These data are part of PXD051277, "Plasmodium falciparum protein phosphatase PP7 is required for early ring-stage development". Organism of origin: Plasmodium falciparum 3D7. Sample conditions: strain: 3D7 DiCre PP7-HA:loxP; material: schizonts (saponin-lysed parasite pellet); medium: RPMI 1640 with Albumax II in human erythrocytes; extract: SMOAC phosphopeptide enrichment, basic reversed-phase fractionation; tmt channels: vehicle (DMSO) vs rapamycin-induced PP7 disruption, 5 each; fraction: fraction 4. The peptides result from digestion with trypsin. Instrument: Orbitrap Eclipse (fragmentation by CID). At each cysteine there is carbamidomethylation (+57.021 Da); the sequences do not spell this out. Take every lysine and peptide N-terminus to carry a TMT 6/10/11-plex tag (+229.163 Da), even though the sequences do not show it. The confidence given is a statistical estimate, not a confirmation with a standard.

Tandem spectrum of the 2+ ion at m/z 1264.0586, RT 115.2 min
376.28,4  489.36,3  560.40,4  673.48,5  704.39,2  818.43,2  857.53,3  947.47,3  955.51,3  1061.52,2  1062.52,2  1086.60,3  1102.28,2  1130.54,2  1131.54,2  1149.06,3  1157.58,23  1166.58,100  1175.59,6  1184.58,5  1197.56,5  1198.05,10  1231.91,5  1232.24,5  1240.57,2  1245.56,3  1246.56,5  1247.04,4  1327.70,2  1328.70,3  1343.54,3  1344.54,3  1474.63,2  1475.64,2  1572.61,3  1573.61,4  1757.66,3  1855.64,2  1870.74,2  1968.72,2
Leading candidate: ETLMNENS(+79.97)DNDS(+79.97)DIAIK (confident)
Modified residues: phosphorylation on S8 and phosphorylation on S12; Theoretical neutral mass: 2526.1004 Da; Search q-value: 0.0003; Protein: Peptidyl-prolyl cis-trans isomerase (PF3D7_0930600.1, Q8I2K8); Species: Plasmodium falciparum; Residues whose order the peaks leave open: E1-M4, S8-D9, N10-D11, S12-D13
Fragment ions: y4 (673.48) | y8 (1184.58) | y1 (376.28) | y3 (560.40) | b11 M+1 (1573.61) | b6 (947.47) | y6 (955.51) | b9 M+1 (1344.54) | y8-H3PO4 (1086.60) | b9-H3PO4 (1245.56) | y2 (489.36) | y6-H3PO4 (857.53) | b9 (1343.54) | b11 (1572.61) | b7 M+1 (1062.52) | b11-H3PO4 M+1 (1475.64) | b5 (818.43) | b8-H3PO4 M+1 (1131.54) | b4 (704.39) | b8-H3PO4 (1130.54) | b11-H3PO4 (1474.63) | b7 (1061.52)